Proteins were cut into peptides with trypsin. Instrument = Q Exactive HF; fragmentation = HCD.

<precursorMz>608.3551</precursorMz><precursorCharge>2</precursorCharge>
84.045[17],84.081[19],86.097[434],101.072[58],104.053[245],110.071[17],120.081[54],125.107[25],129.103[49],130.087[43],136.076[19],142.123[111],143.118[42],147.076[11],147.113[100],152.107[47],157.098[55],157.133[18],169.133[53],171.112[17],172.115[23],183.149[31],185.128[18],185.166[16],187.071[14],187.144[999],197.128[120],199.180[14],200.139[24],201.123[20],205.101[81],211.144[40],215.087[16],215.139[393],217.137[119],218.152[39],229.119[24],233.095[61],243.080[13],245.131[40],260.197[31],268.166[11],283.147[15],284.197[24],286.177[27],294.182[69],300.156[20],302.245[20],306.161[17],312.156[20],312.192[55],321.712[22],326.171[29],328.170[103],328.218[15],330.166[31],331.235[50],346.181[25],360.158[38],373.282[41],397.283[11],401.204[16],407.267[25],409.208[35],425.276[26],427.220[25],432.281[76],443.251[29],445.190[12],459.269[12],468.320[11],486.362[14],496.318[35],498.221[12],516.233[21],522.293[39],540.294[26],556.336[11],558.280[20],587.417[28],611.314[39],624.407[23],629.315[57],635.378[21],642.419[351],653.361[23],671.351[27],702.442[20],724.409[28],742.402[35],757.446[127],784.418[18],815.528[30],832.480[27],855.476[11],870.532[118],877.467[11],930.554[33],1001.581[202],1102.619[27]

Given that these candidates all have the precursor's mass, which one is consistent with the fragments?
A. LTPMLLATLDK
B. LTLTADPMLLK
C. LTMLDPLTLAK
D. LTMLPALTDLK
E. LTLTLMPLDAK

C (LTMLDPLTLAK). b and y ions with a match: 5 for A, 7 for B, 15 for C, 9 for D and 6 for E.

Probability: 0.99
Annotation: 84.081 = Imm-K-NH3; 86.097 = Imm-L/I; 104.053 = Imm-M; 129.103 = y(1)-H2O; 130.087 = y(1)-NH3; 147.113 = y(1); 157.133 = int(LA-CO); 183.149 = int(PL-CO); 185.128 = int(LA); 187.144 = a(2); 197.128 = b(2)-H2O; 200.139 = y(2)-H2O; 201.123 = y(2)-NH3; 205.101 = int(TM-CO); 211.144 = int(PL); 215.087 = int(TM-H2O); 215.139 = b(2); 217.137 = int(ML-CO); 218.152 = y(2); 229.119 = int(LD); 233.095 = int(TM); 245.131 = int(ML); 268.166 = int(TLA-H2O); 286.177 = int(TLA); 294.182 = int(PLT-H2O); 312.192 = int(PLT); 321.712 = y(6) 2+; 326.171 = int(LDP); 328.170 = b(3)-H2O; 331.235 = y(3); 346.181 = b(3); 360.158 = int(MLD); 425.276 = int(PLTL); 427.220 = int(DPLT); 432.281 = y(4); 459.269 = b(4); 624.407 = y(6)-H2O; 642.419 = y(6); 671.351 = b(6); 757.446 = y(7); 784.418 = b(7); 870.532 = y(8); 1001.581 = y(9); 1102.619 = y(10)